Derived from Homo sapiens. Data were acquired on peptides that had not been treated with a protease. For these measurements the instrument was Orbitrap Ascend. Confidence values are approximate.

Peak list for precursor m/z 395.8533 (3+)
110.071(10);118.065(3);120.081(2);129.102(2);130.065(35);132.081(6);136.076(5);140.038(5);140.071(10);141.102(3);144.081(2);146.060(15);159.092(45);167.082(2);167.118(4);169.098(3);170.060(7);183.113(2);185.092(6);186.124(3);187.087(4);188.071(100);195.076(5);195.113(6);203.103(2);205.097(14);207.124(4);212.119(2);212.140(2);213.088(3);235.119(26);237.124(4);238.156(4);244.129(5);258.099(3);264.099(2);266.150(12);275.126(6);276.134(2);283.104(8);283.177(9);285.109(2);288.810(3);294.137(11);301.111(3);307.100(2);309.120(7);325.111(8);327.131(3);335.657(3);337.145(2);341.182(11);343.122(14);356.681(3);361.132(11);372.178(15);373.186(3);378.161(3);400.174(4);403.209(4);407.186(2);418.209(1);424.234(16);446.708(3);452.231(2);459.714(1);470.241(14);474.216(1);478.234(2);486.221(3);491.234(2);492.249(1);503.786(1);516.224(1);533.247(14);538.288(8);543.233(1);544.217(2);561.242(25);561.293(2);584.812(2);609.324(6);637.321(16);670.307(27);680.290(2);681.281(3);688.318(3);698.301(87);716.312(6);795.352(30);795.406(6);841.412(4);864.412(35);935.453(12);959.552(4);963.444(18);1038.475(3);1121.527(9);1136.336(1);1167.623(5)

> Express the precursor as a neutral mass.
First m/z − 1.00728, then × 3: 1184.538 Da.

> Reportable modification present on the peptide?
Modifications to report: none.

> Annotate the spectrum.
205.097 y1+, 276.134 y2+, 373.186 y3+, 470.241 y4+, 841.412 y7+, 478.234 y8++, 716.312 b6+, 407.186 b7++, 491.234 b9++, 187.087 y1-H2O+, 452.231 y4-H2O+, 213.088 b2-H2O+, 327.131 b3-H2O+, 561.242 b5-H2O+, 698.301 b6-H2O+, 795.352 b7-H2O+, 446.708 b8-H2O++, 963.444 b9-H2O+, 203.103 a2+, 688.318 a6+, 266.150 internal-PPA, 372.178 internal-PHH, 403.209 internal-HPPA, 486.221 internal-NPHH, 637.321 internal-PHHPPA, 110.071 immonium H, 159.092 immonium W

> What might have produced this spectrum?
ETNPHHPPAW, probability 99%

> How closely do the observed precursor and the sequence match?
Referenced to the computed m/z of 395.8527, the error is +1.5 ppm.

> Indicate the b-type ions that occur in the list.
b6, b7 and b9.

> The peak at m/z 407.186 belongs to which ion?
The signal at m/z 407.186 is annotated b7++: the first 7 residues (ETNPHHP), charge 2+.

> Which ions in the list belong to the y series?
y1, y2, y3, y4, y7 and y8.